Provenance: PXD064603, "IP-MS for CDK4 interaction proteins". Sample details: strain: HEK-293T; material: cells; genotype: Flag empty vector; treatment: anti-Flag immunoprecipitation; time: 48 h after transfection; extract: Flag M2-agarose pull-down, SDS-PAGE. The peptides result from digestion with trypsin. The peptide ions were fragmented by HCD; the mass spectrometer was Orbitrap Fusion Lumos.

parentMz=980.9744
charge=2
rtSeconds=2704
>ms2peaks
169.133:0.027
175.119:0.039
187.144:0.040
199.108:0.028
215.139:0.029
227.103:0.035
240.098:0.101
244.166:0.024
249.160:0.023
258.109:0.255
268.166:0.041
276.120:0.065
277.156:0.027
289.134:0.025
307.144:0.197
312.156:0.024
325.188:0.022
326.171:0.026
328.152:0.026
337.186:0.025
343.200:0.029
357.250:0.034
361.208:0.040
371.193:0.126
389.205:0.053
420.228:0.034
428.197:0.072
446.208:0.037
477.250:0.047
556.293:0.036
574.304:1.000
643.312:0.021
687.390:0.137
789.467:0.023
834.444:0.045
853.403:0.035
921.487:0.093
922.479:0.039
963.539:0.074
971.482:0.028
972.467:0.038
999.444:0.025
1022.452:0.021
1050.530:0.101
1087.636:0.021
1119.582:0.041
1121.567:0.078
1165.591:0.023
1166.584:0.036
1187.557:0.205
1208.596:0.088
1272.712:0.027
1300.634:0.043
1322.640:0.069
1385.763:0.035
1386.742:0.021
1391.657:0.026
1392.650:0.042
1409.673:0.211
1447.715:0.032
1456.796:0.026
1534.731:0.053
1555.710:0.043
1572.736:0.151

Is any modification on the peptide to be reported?
Yes, namely carbamidomethylation on C17.

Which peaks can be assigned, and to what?
y2 307.144, y3 420.228, y4 477.250, y5 574.304, y6 687.390, y8 921.487, y9 1050.530, y10 1121.567, y11 1208.596, y12 1322.640, y13 1409.673, y14 1572.736, b3 276.120, b4 389.205, y2-H2O 289.134, y13-H2O 1391.657, y13-NH3 1392.650, y14-NH3 1555.710, b3-H2O 258.109, b4-H2O 371.193, b10-H2O 1022.452, a4 361.208, prec-NH3^2 972.467, internal-TI-CO 187.144, internal-TI 215.139, internal-IY-CO 249.160, internal-LPG 268.166, internal-IY 277.156, internal-PGIC(+57.02) 428.197

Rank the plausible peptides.
SSTIYSNSAESFLPGIC(+57.02)K
Confidence in the match: 99%
Competing matches: none close

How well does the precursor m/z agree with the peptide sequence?
We calculate m/z 980.9697, so the error is +4.8 ppm.

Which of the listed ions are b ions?
b3 and b4.

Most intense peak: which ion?
At m/z 574.304 the ion is y5, which denotes the last 5 residues (PGICK), charge 1+.